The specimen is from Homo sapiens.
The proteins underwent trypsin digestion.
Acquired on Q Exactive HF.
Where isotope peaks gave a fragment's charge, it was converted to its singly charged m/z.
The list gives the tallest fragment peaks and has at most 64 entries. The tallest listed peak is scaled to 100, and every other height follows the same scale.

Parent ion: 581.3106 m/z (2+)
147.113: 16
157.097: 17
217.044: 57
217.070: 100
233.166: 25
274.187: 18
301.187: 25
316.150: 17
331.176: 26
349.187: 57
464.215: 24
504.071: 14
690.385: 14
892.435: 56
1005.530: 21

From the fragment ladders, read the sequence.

For precursor m/z 581.3106 and charge 2+: neutral mass 1160.607 Da.

The y series is read from the C-terminus and starts from water plus a proton (19.018):
y1 147.113: +128.095 = K
y(n) 349.187: +202.074 = a gap, perhaps A + M, or C + V, or D + S
y(n) 464.215: +115.028 = D
y(n) 690.385: +226.170 = a gap consistent with L/I + L/I
y(n) 892.435: +202.050 = a gap, perhaps D + S
y(n) 1005.530: +113.095 = L/I
From the last y ion up to MH+: 156.08 = a gap, perhaps R, or G + V

Combined: [156.08]L[202.050][226.170]D[202.074]K. These steps give only the mass of each gap. L is written for L/I.

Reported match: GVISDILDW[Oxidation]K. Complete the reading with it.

The gap of 156.08 is GV, calculated 156.090.
The gap of 202.050 is SD, calculated 202.059.
The gap of 226.170 is IL, calculated 226.168.
The gap of 202.074 is W[Oxidation], calculated 202.074.
Total: 1160.608 Da calculated, 1160.607 Da from the precursor.

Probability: 0.90
Interpreted peaks: y2 (349.187), y7 (892.435), y2-H2O (331.176), y3 (464.215), y8 (1005.530), int ISD (316.150), b2 (157.097), y1 (147.113), y5 (690.385)